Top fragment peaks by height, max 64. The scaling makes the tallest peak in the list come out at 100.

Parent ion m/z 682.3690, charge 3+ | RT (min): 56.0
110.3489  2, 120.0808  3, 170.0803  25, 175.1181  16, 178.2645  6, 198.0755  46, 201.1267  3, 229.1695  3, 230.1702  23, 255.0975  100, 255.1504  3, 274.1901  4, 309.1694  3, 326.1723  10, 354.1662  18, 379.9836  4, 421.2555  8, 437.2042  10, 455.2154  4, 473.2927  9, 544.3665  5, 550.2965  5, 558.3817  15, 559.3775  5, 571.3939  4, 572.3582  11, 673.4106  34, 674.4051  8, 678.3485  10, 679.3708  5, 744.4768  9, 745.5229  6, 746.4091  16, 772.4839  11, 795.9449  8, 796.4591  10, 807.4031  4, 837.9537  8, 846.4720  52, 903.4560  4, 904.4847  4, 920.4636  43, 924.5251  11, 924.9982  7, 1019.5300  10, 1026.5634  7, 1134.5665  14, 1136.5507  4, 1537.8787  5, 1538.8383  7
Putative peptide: (tmt)-PGVTVK(succ)DVNQQEFVR - 0.90
PTMs: a TMT 6/10/11-plex tag on the N-terminus and succinylation on K6 | Precursor error: +2.9 ppm | Share of listed intensity explained: 22% | Precursor neutral mass: 2044.085 Da | Order taken from the database: P1-K6, N9-Q10
Annotation:
120.08	immonium F
175.12	y1
230.17	tag ion
274.19	y2
421.26	y3
550.30	y4
678.35	y5
920.46	y7
1019.53	y8
1026.56	b7
1134.57	y9

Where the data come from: Species in the dataset: Homo sapiens and Rattus norvegicus. Peptides were produced with Arg-C as the protease. Which instrument and fragmentation? Orbitrap Fusion Lumos and HCD.